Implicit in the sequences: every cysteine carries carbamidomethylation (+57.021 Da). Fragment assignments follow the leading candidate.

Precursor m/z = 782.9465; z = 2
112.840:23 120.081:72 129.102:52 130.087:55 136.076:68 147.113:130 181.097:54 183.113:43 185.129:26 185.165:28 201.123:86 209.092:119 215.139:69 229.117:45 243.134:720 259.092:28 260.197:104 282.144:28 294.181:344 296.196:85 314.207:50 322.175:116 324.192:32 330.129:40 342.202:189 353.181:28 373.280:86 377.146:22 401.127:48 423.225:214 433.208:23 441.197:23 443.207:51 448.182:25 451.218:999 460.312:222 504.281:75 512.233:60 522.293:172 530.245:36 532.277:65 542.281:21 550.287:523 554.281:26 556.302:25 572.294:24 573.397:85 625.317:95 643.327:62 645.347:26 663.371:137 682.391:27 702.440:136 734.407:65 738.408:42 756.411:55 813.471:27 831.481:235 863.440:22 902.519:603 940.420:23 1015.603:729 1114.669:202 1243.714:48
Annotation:
451.22	b4
1015.60	y9
243.13	internal-IE
902.52	y8
550.29	b5
294.18	a3
831.48	y7
460.31	y4
423.23	a4
1114.67	y10
342.20	internal-IEV
522.29	a5
663.37	b6
702.44	y6
147.11	y1
209.09	b2
322.18	b3
260.20	y2
201.12	internal-IS
373.28	y3
296.20	internal-ISL-18
573.40	y5
215.14	internal-IE-28
734.41	b7
532.28	b5-18
130.09	y1-17
181.10	a2
129.10	y1-18
314.21	internal-ISL
1243.71	y11
229.12	internal-EV
183.11	internal-IS-18
330.13	internal-AEE
324.19	internal-IEV-18
259.09	internal-EE
813.47	y7-18
185.13	internal-LA
433.21	b4-18
Peptide: (-17.03)-QPIEVLAEEISLLK, probability 0.99
Modifications: cyclisation to pyroglutamate on the N-terminus | Formula: C72H121N15O23 | Error: +1.6 ppm | Intensity explained: 87% | Backbone bonds with an ion: 12 of 13 | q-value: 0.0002 | Source protein: Myosin light chain kinase, smooth muscle (PSYICH_LOCUS3362, A0A9P0G9M1) | Observed mass: 1563.878 Da | Residues whose order the peaks leave open: Q1-P2

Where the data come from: Organism of origin: Psylliodes chrysocephalus. Sample conditions: material: whole body, adult females (pool of 4). The proteins were cleaved with trypsin. Fragmentation was carried out by HCD, with Q Exactive as the instrument.